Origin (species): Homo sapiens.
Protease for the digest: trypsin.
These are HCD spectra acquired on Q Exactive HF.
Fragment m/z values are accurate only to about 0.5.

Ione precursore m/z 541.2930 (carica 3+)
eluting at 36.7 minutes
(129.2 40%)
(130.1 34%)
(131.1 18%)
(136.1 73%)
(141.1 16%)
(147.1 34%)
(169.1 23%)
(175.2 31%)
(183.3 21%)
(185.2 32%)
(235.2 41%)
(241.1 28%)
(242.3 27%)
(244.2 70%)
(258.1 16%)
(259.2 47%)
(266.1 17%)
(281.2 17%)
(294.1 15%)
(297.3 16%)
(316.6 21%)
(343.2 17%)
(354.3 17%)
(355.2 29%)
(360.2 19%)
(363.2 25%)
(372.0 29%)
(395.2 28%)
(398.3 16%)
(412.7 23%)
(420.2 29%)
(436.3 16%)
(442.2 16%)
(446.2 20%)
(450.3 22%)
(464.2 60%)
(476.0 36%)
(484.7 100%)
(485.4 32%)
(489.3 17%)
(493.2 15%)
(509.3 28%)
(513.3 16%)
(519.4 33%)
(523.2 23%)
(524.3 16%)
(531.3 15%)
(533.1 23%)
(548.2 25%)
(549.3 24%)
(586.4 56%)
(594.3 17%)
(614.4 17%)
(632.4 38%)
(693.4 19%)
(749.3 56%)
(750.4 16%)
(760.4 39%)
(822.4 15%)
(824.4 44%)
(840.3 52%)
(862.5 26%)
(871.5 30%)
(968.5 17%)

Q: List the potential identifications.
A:
#1 PHQTPAQLYTLQPK - confident, 99%

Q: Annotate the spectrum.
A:
147.1,y1
244.2,y2
485.4,y4
586.4,y5
749.3,y6
862.5,y7
531.3,y9(2+)
235.2,b2
363.2,b3
464.2,b4
281.2,b5(2+)
632.4,b6
316.6,b6(2+)
760.4,b7
129.2,y1-H2O
354.3,y3-H2O
355.2,y3-NH3
446.2,b4-H2O
614.4,b6-H2O
136.1,Y immonium
750.4,y6 iso1

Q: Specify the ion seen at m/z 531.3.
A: Peak at m/z 531.3, assigned y9(2+): the last 9 residues (AQLYTLQPK), charge 2+.

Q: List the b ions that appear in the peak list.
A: b2, b3, b4, b5, b6 and b7.

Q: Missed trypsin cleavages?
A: No missed sites.

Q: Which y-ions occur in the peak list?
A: y1, y2, y4, y5, y6, y7 and y9.